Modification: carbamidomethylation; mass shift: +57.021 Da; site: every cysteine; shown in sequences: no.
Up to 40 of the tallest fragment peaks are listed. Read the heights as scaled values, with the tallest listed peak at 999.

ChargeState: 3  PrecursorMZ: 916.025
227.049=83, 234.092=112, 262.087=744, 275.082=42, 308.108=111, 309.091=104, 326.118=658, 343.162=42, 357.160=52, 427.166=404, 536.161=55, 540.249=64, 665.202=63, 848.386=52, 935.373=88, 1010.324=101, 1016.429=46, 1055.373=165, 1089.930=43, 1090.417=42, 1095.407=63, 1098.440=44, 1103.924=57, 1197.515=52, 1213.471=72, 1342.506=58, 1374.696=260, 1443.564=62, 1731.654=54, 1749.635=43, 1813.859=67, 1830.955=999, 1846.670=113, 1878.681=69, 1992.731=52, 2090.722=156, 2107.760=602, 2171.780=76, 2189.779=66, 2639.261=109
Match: TCNCETEDYGEKFDENDVITCF [0.99]
Mods: only the fixed ones; Formula: C113H164N28O46S3; Calculated monoisotopic mass: 2745.0517 Da; Share of listed intensity explained: 55%; Taxon: Homo sapiens; Specificity: one end was not made by the enzyme; Residues whose order the peaks leave open: T1-C2, N3-C4, T6-D8, Y9-D14, C21-F22
Assignments: 262.087: b(2) | 326.118: y(2) | 2107.760: b(17) | 427.166: y(3) | 2090.722: b(17)-NH3 | 234.092: a(2) | 308.108: y(2)-H2O | 1010.324: b(8) | 1878.681: b(15) | 540.249: y(4) | 665.202: b(5) | 1095.407: b(18)-NH3²⁺ | 1103.924: b(18)²⁺ | 536.161: b(4) | 1992.731: b(16) | 1749.635: b(14) | 275.082: internal-CN

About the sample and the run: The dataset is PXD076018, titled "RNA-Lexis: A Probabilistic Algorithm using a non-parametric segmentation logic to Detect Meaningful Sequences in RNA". Origin (species): Homo sapiens. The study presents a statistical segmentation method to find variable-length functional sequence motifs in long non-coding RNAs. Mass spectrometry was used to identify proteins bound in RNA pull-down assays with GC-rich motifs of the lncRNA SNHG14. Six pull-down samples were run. Proteins were cut into peptides with trypsin. Note that the instrument was Orbitrap Exploris 480. The software merged each recognised isotope cluster into one peak at charge 1.